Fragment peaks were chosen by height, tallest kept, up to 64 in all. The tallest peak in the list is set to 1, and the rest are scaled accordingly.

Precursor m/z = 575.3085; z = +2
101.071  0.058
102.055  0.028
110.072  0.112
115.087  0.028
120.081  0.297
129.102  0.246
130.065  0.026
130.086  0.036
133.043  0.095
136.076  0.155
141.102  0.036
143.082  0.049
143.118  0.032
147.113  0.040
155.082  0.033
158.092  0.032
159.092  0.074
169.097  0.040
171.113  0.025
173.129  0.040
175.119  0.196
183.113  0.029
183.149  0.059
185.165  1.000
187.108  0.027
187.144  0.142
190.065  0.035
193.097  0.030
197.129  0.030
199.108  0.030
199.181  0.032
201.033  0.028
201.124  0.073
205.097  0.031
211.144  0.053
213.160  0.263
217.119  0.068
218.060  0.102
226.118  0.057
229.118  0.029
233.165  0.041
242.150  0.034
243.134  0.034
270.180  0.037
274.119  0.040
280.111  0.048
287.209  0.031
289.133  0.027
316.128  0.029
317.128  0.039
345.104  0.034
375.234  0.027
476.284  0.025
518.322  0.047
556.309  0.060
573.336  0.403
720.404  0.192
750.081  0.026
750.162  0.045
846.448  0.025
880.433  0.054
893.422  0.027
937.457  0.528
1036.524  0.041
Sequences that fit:
1. LVGC[Carbamidomethyl]FPTTVR [99%]
Mass error: +1.1 ppm; Matched intensity: 64%; Bond coverage: 8 of 9; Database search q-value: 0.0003; From protein: WSC domain-containing protein (BOX15_Mlig001137g2, A0A267GZS7); Position in protein: 34-43; Species: Macrostomum lignano; Residues whose order the peaks leave open: T8-V9
Peak assignments: 175.119 y1; 375.234 y3; 476.284 y4; 573.336 y5; 720.404 y6; 880.433 y7; 937.457 y8; 1036.524 y9; 213.160 b2; 270.180 b3; 158.092 y1-NH3; 556.309 y5-NH3; 185.165 a2; 171.113 internal-PT-CO; 173.129 internal-TV-CO; 183.113 internal-TV-H2O; 190.065 internal-GC[Carbamidomethyl]-CO; 199.108 internal-PT; 201.124 internal-TV; 218.060 internal-GC[Carbamidomethyl]; 317.128 internal-VGC[Carbamidomethyl]; 120.081 Imm-F; 133.043 Imm-C(cam)

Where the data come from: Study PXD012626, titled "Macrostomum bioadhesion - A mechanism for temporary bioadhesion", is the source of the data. The specimen is from Macrostomum lignano. Peptides were generated by digestion with trypsin. Fragmentation was carried out by HCD, with Q Exactive as the instrument.